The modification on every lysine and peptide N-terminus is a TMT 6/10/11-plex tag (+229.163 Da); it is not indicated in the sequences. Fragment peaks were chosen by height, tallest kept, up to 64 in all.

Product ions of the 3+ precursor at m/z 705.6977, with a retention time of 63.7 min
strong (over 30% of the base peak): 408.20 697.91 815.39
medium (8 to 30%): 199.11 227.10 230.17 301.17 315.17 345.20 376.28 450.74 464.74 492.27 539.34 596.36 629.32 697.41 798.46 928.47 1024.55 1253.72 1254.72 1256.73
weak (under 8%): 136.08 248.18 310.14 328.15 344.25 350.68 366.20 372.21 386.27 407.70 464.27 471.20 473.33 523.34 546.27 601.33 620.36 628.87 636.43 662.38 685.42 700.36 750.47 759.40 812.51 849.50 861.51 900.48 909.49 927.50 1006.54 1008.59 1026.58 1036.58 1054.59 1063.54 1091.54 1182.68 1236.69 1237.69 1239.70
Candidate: DFHADLYPETTGYK - firm, 99%
Mods: only the fixed ones | Chemical formula: C92[13C]8H145N19[15N]2O29 | Share of listed intensity explained: 69% | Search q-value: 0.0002 | Residues whose order the peaks leave open: none
Peak annotations: imm(Y) 136.08, internal PE-CO 199.11, internal PE 227.10, intact tag 230.17, internal PET-H2O 310.14, b3^2 315.17, internal PET 328.15, b1 345.20, b4^2 350.68, y1 376.28, b5^2 408.20, a2 464.27, b6^2 464.74, internal FHAD 471.20, b2 492.27, y2 539.34, b7^2 546.27, y3 596.36, a3 601.33, b3 629.32, y4 697.41, b4 700.36, y5 798.46, b5 815.39, a6 900.48, y6-H2O 909.49, y6 927.50, b6 928.47, y7-H2O 1006.54, y7 1024.55, a7 1063.54, b7 1091.54

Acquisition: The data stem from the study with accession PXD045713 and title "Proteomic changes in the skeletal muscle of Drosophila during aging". Sample: Drosophila melanogaster. Sample conditions: run type: fraction series; strain: w1118; material: thorax (skeletal muscle), male; mixed conditions: age 1 week and 8 weeks; fraction: 12. Digestion enzyme: trypsin. MS/MS on Orbitrap Fusion, fragmentation by HCD.